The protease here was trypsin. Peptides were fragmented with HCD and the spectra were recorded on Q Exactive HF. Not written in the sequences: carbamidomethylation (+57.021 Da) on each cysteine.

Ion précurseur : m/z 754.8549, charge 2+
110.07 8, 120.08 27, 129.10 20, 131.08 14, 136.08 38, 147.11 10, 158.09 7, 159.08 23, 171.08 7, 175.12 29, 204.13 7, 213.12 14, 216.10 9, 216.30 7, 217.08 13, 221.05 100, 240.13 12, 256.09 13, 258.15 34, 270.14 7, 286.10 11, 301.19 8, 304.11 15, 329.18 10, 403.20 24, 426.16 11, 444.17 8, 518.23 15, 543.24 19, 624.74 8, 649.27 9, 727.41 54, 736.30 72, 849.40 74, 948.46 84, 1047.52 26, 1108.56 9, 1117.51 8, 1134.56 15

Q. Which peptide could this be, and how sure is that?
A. ASDTSVVLSMDNNR (prob. 99%)

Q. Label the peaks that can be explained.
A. 131.08 [a2]; 158.09 [y1-NH3]; 159.08 [b2]; 175.12 [y1]; 217.08 [internal-DT]; 256.09 [b3-H2O]; 286.10 [internal-SDT-H2O]; 304.11 [internal-SDT]; 403.20 [y3]; 444.17 [b5-H2O]; 518.23 [y4]; 543.24 [b6-H2O]; 649.27 [y5]; 736.30 [y6]; 849.40 [y7]; 948.46 [y8]; 1047.52 [y9]; 1134.56 [y10]

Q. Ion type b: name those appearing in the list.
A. b2.

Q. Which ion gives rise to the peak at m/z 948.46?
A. m/z 948.46 is identified as y8, representing the last 8 residues (VLSMDNNR), charge 1+.

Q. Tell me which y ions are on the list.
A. y1, y3, y4, y5, y6, y7, y8, y9 and y10.

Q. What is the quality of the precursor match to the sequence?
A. The m/z calculates to 754.8541, so the error is +1.0 ppm.